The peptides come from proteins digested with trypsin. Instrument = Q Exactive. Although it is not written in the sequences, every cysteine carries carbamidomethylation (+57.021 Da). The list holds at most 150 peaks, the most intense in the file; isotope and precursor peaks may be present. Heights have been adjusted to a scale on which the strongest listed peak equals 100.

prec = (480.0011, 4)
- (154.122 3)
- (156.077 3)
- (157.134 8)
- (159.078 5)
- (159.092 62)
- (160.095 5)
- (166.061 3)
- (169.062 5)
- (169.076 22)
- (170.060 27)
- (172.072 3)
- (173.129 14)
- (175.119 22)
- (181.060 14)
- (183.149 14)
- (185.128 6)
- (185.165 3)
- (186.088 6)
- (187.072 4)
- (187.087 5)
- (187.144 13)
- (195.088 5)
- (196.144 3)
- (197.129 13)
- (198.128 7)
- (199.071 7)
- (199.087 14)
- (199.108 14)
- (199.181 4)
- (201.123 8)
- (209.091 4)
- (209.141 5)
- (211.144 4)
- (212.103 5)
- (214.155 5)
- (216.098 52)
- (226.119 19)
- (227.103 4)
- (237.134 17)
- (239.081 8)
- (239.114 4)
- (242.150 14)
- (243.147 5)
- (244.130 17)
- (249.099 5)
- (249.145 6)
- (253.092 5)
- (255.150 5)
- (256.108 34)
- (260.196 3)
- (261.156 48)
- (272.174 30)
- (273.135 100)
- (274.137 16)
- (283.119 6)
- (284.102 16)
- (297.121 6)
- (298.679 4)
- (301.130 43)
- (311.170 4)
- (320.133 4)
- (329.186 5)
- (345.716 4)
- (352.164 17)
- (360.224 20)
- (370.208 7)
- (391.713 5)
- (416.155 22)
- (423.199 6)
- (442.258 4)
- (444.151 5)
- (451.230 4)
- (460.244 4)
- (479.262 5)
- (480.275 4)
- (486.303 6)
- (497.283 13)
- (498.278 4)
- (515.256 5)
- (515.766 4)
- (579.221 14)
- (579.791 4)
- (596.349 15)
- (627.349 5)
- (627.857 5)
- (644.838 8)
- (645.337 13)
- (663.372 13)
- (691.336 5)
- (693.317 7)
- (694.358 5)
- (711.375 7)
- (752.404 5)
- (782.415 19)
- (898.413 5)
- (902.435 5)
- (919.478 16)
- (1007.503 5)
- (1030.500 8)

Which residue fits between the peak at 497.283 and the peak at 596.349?
The step is 99.066; valine (V) has residue mass 99.068 and matches it.

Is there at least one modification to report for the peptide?
No.

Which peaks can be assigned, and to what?
261.156  y2
360.224  y3
497.283  y4
249.145  y4 2+
596.349  y5
298.679  y5 2+
711.375  y6
782.415  y7
391.713  y7 2+
919.478  y8
460.244  y8 2+
644.838  y11 2+
301.130  b2
243.147  y2-H2O
244.130  y2-NH3
694.358  y6-NH3
902.435  y8-NH3
451.230  y8-H2O 2+
1030.500  y9-NH3
579.791  y10-NH3 2+
283.119  b2-H2O
284.102  b2-NH3
273.135  a2
173.129  IS-CO internal
187.072  AD internal
201.123  IS internal
209.141  VH-CO internal
214.155  QI-CO internal
216.098  SQ internal
237.134  VH internal
242.150  QI internal
352.164  DVH internal
370.208  QIQ internal
423.199  HADV internal
159.092  imm(W)
160.095  imm(W) isotope
274.137  a2 isotope

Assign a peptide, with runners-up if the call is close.
- NWISQIQQHADVHVNK (0.99)